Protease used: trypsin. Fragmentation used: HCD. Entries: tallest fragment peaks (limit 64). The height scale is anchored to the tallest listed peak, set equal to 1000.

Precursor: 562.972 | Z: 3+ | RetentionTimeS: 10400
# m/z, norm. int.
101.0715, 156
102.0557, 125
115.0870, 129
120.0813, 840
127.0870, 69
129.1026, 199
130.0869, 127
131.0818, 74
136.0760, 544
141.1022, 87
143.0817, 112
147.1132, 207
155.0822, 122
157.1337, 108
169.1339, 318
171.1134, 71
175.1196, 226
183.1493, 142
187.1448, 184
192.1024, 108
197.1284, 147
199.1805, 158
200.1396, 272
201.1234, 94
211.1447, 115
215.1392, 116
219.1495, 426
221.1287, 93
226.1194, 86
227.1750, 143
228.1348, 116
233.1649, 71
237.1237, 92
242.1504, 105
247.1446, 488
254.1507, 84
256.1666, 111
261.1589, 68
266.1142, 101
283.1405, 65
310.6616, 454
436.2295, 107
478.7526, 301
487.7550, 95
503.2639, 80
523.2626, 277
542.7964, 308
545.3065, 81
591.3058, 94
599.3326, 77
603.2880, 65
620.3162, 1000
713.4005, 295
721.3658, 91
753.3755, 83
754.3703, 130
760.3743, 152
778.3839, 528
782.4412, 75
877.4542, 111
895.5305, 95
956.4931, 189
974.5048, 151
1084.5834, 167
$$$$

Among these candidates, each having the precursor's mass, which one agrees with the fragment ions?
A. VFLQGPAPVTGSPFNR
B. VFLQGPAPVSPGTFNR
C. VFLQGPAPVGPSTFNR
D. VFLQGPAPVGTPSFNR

D - VFLQGPAPVGTPSFNR. Count the b and y ions that match: 11 for A, 9 for B, 10 for C and 13 for D.

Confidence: very high, 99%
Assignments:
imm Q 101.0715
imm F 120.0813
internal GP-CO 127.0870
internal GP 155.0822
internal PV-CO 169.1339
y1+ 175.1196
internal PV 197.1284
a2+ 219.1495
internal GPA 226.1194
internal FL-CO 233.1649
internal LQ 242.1504
b2+ 247.1446
internal PVG 254.1507
internal FL 261.1589
internal QGP 283.1405
y5++ 310.6616
y3+ 436.2295
y9-H2O++ 478.7526
y9++ 487.7550
y4+ 523.2626
b5+ 545.3065
y12-H2O++ 591.3058
y5-NH3+ 603.2880
y5+ 620.3162
b7+ 713.4005
y6+ 721.3658
y7-H2O+ 760.3743
y7+ 778.3839
y8+ 877.4542
y9-H2O+ 956.4931
y9+ 974.5048